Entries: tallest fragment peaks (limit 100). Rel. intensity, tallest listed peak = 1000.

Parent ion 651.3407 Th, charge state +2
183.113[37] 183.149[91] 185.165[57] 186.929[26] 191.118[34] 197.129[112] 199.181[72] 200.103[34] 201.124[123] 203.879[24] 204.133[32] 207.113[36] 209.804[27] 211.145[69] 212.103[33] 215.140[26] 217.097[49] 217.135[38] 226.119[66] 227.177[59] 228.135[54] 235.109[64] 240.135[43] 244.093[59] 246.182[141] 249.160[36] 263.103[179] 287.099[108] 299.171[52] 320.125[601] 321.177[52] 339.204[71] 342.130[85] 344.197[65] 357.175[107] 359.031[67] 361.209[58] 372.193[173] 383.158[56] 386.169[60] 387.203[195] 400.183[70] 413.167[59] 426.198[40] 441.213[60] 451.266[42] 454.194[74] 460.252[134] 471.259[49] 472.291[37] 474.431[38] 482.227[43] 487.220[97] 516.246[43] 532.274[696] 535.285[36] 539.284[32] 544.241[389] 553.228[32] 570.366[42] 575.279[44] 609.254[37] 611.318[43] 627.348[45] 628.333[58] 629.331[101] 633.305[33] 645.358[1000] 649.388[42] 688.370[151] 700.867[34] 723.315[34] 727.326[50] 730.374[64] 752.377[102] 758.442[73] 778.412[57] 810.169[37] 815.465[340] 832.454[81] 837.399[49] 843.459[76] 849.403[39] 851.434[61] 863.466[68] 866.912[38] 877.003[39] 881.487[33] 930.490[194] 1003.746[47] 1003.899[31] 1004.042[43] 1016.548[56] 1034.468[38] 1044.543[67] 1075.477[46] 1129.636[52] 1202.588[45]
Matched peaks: 246.182 is y_2 +VK; 361.209 is y_3 +D; 532.274 is y_5 +GN; 645.358 is y_6 +I; 758.442 is y_7 +I; 815.465 is y_8 +G; 930.490 is y_9 +D; 539.284 is y_10²⁺ +F; 372.193 is b_3 +(-18.01)-EIF; 487.220 is b_4 +D; 544.241 is b_5 +G; 627.348 is y_6-H2O; 628.333 is y_6-NH3; 207.113 is b_2-H2O; 197.129 is a_2; 344.197 is a_3; 516.246 is a_5; 287.099 is internal GND; 320.125 is internal FDG; 386.169 is internal GNDV; 400.183 is internal IGND
Likeliest peptide: (-18.01)-EIFDGIIGNDVK [moderate]
Neutral mass: 1300.667 Da

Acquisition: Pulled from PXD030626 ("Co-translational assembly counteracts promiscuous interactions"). Material from Saccharomyces cerevisiae was analysed. The digesting enzyme was trypsin. Acquisition was done on Orbitrap Fusion Lumos. Charge deconvolution was applied to those fragments whose charge was readable.